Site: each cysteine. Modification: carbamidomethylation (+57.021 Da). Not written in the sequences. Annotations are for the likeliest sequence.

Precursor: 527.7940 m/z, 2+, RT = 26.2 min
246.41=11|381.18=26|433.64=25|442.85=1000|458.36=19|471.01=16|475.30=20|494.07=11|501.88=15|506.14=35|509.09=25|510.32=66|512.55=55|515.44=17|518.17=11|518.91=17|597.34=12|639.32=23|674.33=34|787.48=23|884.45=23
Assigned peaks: b4 = 381.18, y8++ = 442.85, y4 = 458.36, b5 = 510.32, b6 = 597.34, y6 = 674.33, y7 = 787.48, y8 = 884.45
Call: GLPLESPDVK 0.99
Modifications: none
Elemental formula: C47H79N11O16
Precursor error: +2.7 ppm
Intensity explained: 81%
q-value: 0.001
Protein: Cytoskeleton-associated protein CAP5.5, putative (Tb04.1D20.740, Q57XZ9)
Neutral mass: 1053.573 Da
Residues whose order the peaks leave open: G1-L2, P7-K10

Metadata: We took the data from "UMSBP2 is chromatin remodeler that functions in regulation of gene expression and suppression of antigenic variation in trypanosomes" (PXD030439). This sample is of Trypanosoma brucei origin. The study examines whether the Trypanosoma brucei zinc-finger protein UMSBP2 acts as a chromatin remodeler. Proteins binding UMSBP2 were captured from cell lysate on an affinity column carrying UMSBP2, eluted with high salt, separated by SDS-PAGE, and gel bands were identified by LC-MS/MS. Sample details: material: cell lysate; treatment: affinity pull-down with TbUMSBP2 bait; extract: high-salt eluate, SDS-PAGE gel band, tryptic digest. Cleaved with trypsin. How were the spectra acquired? On LTQ Orbitrap, using CID. MS2 resolution: low (0.5 m/z tolerance).